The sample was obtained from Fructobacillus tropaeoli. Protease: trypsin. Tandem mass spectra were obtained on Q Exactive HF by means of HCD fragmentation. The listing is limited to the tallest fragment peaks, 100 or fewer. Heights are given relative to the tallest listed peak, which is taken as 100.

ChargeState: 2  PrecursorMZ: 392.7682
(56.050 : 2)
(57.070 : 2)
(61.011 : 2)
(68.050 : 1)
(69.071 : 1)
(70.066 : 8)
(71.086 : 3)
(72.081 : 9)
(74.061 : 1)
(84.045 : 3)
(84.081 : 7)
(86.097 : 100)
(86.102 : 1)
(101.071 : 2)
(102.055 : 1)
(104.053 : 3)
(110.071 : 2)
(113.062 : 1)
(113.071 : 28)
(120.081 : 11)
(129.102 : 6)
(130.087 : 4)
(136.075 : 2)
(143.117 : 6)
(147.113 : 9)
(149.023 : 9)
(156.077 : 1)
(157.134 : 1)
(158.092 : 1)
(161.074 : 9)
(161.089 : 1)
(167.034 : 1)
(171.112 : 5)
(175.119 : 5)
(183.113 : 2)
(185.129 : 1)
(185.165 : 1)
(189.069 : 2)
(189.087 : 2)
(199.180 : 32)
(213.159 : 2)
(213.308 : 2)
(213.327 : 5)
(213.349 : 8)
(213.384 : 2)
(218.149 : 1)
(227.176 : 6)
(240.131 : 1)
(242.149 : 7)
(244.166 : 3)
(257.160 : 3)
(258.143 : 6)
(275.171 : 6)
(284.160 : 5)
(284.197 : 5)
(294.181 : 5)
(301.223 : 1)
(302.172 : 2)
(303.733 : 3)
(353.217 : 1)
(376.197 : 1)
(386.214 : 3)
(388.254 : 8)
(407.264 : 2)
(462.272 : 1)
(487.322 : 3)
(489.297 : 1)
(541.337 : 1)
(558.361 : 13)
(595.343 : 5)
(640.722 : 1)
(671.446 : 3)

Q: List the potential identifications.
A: LLAVLQK (confidence 99%)

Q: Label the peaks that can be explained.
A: imm. V = 72.081, imm. Q-NH3 = 84.045, imm. K-NH3 = 84.081, imm. L/I = 86.097, imm. Q = 101.071, y1-H2O+ = 129.102, y1-NH3+ = 130.087, int(AV-CO) = 143.117, y1+ = 147.113, int(LA-CO) = 157.134, int(AV) = 171.112, int(LA) = 185.129, int(VL-CO) = 185.165, a2+ = 199.180, int(VL) = 213.159, b2+ = 227.176, int(LQ) = 242.149, y4++ = 244.166, y2-H2O+ = 257.160, y2-NH3+ = 258.143, y2+ = 275.171, int(LAV) = 284.197, y3+ = 388.254, y4+ = 487.322, y5-NH3+ = 541.337, y5+ = 558.361, y6+ = 671.446

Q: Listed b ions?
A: b2.

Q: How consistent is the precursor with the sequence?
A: The computed m/z is 392.7682; the error is therefore 0.0 ppm.

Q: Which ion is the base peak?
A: The ion at m/z 86.097 is imm. L/I, corresponding to the immonium ion of leucine or isoleucine.